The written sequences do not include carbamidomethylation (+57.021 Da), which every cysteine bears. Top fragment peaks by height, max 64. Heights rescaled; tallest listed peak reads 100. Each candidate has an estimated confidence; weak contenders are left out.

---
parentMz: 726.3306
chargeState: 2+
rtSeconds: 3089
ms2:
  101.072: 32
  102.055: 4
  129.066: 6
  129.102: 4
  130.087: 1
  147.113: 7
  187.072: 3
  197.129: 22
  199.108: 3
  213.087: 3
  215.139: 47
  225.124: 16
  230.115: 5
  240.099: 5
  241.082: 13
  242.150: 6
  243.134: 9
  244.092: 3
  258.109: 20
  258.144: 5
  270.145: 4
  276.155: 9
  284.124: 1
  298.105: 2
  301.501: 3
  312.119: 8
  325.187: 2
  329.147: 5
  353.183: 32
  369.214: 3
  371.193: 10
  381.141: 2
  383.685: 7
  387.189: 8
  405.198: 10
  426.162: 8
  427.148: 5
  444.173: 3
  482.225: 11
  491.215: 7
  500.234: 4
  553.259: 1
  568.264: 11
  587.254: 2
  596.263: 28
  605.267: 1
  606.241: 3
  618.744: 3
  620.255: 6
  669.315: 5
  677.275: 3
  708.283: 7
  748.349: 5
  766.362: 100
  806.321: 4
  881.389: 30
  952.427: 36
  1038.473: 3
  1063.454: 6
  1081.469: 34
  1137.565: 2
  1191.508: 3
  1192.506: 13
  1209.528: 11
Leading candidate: EIQEADPTYEEK - confident
Chemical formula: C62H94N14O26
Monoisotopic mass: 1450.6464 Da
Mass error: +0.2 ppm
Matched intensity: 84%
Backbone bonds with an ion: 10 of 11
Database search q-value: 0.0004
Measured neutral mass: 1450.647 Da
Order not shown by the fragments: E1-I2
Peak assignments: {"147.11": "y1", "276.16": "y2", "405.20": "y3", "568.26": "y4", "669.32": "y5", "766.36": "y6", "383.69": "y6 2+", "881.39": "y7", "952.43": "y8", "1081.47": "y9", "1209.53": "y10", "605.27": "y10 2+", "243.13": "b2", "371.19": "b3", "500.23": "b4", "129.10": "y1-H2O", "130.09": "y1-NH3", "258.14": "y2-H2O", "387.19": "y3-H2O", "748.35": "y6-H2O", "1063.45": "y9-H2O", "1191.51": "y10-H2O", "1192.51": "y10-NH3", "596.26": "y10-H2O 2+", "225.12": "b2-H2O", "353.18": "b3-H2O", "482.23": "b4-H2O", "553.26": "b5-H2O", "102.06": "a1", "215.14": "a2", "187.07": "internal AD", "199.11": "internal PT", "213.09": "internal DP", "230.12": "internal QE-CO", "240.10": "internal QE-H2O", "242.15": "internal IQ", "258.11": "internal QE", "284.12": "internal ADP", "329.15": "internal QEA", "444.17": "internal QEAD", "491.22": "internal PTYE", "620.26": "internal PTYEE", "101.07": "Q immonium"}

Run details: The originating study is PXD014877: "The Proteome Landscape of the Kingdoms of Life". Recorded for this sample: organism: Gallus gallus; fraction: high-pH fraction 7. Peptides were produced with trypsin as the protease. MS2 spectra: HCD, acquired on Q Exactive.